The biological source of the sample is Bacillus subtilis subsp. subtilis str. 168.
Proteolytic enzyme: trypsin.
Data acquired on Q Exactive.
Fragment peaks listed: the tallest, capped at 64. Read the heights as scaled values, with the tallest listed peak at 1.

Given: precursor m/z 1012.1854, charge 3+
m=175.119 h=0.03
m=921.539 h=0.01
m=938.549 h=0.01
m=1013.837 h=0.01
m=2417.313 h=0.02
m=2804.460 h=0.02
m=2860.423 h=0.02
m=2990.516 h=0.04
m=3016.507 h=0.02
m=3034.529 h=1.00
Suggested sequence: TEEEEFRNIYNMQVVTIPTNRPVVR (possible)
Peak labels: y_1 = 175.119 | y_8 = 938.549 | y_20 = 2417.313 | y_23 = 2804.460 | b_24 = 2860.423 | p = 3034.529